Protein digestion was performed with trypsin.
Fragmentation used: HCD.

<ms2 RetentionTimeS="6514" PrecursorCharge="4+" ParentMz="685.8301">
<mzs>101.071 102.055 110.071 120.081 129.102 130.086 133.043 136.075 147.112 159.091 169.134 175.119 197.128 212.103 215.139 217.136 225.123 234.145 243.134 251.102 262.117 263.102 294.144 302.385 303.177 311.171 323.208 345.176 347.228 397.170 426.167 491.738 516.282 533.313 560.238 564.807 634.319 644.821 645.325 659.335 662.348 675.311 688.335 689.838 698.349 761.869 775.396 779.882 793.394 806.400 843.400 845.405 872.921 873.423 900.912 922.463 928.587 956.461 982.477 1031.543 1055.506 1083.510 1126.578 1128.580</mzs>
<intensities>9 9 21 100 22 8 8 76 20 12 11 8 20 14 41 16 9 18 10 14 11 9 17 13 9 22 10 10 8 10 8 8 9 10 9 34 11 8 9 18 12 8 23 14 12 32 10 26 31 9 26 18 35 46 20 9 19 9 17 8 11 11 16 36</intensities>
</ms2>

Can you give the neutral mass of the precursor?
In daltons, 2739.291, from (m/z − 1.00728) × 4.

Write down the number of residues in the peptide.
Number of residues: 23.

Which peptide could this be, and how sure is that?
EKIYSTAFDYFSC(cam)PPKFPTQGEK (probable)

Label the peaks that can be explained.
Imm-Q (101.071); a1 (102.055); Imm-F (120.081); y1-H2O (129.102); y1-NH3 (130.086); Imm-C(cam) (133.043); Imm-Y (136.075); y1 (147.112); int(YS) (251.102); int(FD) (263.102); b5++ (311.171); int(PPK) (323.208); int(FDY) (426.167); y9++ (516.282); y10++ (564.807); y11++ (644.821); y11++ isotope (645.325); y6 (659.335); y12++ (688.335); y13++ (761.869); b7-H2O (775.396); b7 (793.394); y7 (806.400); y14++ (843.400); y15++ (900.912); b8-H2O (922.463); y9 (1031.543); b9 (1055.506)
Likely also present: NPVWYQALTHGLNEEQR/3 at m/z 685.67, with y1 (175.119); b2 (212.103); y2 (303.177); y5 (675.311); y7 (845.405); y8 (982.477); y9 (1083.510)